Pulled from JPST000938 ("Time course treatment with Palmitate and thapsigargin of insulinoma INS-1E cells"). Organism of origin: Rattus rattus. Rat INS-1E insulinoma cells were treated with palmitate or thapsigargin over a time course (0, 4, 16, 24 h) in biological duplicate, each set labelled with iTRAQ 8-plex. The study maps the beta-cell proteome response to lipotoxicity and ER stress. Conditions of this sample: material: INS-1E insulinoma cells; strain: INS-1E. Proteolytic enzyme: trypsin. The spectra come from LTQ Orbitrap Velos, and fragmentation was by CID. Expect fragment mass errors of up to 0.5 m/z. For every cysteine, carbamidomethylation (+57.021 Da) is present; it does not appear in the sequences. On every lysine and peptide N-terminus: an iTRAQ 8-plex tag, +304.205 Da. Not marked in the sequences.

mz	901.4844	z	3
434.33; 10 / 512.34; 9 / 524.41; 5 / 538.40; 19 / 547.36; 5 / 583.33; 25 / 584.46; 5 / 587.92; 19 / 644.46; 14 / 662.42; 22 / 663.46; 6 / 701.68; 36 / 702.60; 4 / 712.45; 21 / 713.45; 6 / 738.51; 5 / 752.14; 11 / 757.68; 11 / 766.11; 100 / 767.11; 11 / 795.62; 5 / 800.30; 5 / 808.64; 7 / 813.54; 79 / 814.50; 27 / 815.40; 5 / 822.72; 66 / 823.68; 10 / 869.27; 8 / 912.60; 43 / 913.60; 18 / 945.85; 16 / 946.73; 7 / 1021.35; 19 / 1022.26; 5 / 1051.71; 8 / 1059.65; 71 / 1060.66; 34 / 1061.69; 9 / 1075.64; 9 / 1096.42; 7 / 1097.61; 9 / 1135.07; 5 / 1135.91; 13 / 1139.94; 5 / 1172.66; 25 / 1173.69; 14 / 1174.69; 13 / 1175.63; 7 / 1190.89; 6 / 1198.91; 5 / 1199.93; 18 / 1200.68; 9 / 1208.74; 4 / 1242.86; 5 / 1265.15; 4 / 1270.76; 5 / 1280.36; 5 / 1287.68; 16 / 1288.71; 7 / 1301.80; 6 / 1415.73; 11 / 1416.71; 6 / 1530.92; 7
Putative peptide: EIDRQEVINELFVTEASHLR (high)
Calculated mass: 2701.4342 Da
Precursor error: -1.0 ppm
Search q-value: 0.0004
Order taken from the database: R4-E6, H18-R20
Interpreted peaks: b1 at 434.33, y4 at 512.34, b6++ at 538.40, b2 at 547.36, y5 at 583.33, y5 M+1 at 584.46, b7++ at 587.92, b8++ or b3-H2O at 644.46, b3 at 662.42, b3 M+1 at 663.46, b9++ at 701.68, y6 at 712.45, y6 M+1 at 713.45, b10++ at 766.11, y7 at 813.54, b11++ at 822.72, y8 at 912.60, y8 M+1 at 913.60, b13++ at 945.85, y17++ at 1021.35, b15-H2O++ at 1051.71, y9 at 1059.65, b6 at 1075.64, b16++ at 1096.42, y19++ at 1135.07, b17++ at 1139.94, y10 at 1172.66, y10 M+1 at 1173.69, b8-NH3 at 1270.76, b8 at 1287.68, b8 M+1 at 1288.71, y11 at 1301.80, y12 at 1415.73, y12 M+1 at 1416.71, b10 at 1530.92